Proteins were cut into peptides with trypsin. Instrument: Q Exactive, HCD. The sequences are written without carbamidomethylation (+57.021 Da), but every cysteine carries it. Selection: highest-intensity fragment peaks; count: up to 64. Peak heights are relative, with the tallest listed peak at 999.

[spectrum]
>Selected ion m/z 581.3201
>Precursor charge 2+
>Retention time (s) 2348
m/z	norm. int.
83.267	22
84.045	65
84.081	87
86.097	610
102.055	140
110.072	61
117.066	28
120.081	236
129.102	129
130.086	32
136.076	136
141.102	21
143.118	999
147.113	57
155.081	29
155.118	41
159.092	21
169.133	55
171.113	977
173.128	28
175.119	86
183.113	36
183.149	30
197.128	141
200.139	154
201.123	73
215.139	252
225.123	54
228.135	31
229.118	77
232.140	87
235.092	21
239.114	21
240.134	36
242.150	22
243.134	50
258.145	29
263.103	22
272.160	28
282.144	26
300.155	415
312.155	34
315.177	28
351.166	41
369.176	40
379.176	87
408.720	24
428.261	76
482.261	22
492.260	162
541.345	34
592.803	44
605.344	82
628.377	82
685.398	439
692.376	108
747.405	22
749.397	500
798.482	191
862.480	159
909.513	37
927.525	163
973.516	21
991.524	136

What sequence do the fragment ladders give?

Precursor record: m/z 581.3201 | charge 2+ | neutral mass 1160.626 Da.

y ladder from the C-terminus, baseline water + proton = 19.018:
y1 175.119: +156.101 = R
y2 232.140: +57.021 = G
y3 379.176: +147.036 = M(+15.99)
y4 492.260: +113.084 = L/I
y5 605.344: +113.084 = L/I
y6 692.376: +87.032 = S
y7 749.397: +57.021 = G
y8 862.480: +113.083 = L/I
y9 991.524: +129.044 = E
Difference between MH+ and the last y ion: 170.11 = a mass that would fit A + V, or G + L/I

We read the b series from the N-terminus, starting from a proton (1.007):
b2 171.113: +170.106 = a mass that would fit A + V, or G + L/I
b3 300.155: +129.042 = E

That gives <gap 170.106>ELGSLLM(ox)GR; these steps do not settle the rest. L is written for L/I.

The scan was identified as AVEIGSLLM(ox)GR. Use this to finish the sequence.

- AV: calculated 170.106, observed 170.106
The whole peptide comes to 1160.622 Da, against 1160.626 measured.

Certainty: 99%
Peak labels: y1 = 175.119, y2 = 232.140, y3 = 379.176, y4 = 492.260, y5 = 605.344, y6 = 692.376, y7 = 749.397, y8 = 862.480, y9 = 991.524, b2 = 171.113, b3 = 300.155, y3-CH4SO = 315.177, y4-CH4SO = 428.261, y5-CH4SO = 541.345, y6-CH4SO = 628.377, y7-CH4SO = 685.398, y8-CH4SO = 798.482, y9-CH4SO = 927.525, y9-H2O = 973.516, b3-H2O = 282.144, a2 = 143.118, a3 = 272.160, int(SL-CO) = 173.128, int(SL-H2O) = 183.113, int(SL) = 201.123, int(EI-CO) = 215.139, int(EI-H2O) = 225.123, int(VE) = 229.118, int(IGS-H2O) = 240.134, int(EI) = 243.134, int(IGS) = 258.145, imm E-H2O = 84.045, imm L/I = 86.097, imm E = 102.055